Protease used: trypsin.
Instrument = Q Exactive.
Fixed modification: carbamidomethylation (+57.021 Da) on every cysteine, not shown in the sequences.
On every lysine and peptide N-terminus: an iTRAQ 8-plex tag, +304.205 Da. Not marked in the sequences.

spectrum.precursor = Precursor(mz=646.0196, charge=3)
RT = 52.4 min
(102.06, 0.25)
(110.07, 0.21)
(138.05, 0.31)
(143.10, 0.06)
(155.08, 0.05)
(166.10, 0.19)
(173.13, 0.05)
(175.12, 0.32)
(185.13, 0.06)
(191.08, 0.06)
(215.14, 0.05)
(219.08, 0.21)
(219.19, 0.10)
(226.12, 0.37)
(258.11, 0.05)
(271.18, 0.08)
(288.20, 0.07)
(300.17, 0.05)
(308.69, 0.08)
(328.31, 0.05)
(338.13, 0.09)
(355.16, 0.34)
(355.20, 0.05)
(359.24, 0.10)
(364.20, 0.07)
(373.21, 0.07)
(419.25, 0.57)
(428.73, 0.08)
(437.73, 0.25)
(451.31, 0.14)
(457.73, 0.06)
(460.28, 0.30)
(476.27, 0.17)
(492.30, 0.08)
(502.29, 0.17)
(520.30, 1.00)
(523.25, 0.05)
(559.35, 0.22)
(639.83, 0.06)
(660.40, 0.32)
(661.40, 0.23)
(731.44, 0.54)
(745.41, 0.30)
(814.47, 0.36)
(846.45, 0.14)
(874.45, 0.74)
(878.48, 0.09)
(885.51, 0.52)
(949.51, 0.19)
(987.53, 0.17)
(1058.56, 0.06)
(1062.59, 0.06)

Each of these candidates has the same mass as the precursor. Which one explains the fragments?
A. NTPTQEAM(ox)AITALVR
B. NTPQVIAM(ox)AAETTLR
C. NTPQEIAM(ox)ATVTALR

Candidate C.

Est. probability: 99%
Assignments: y1 = 175.12, y2 = 288.20, y3 = 359.24, y4 = 460.28, y5 = 559.35, y6 = 660.40, y7 = 731.44, y8 = 878.48, y9 = 949.51, y10 = 1062.59, b1 = 419.25, b2 = 520.30, b4 = 745.41, b5 = 874.45, b6 = 987.53, b7 = 1058.56, y2-NH3 = 271.18, y8-CH4SO = 814.47, y9-CH4SO = 885.51, b2-H2O = 502.29, a2 = 492.30, internal IA = 185.13, internal AM(ox)-CO = 191.08, internal AM(ox) = 219.08, internal PQ = 226.12, internal QE = 258.11, internal PQE = 355.16, internal ATVT = 373.21, imm E = 102.06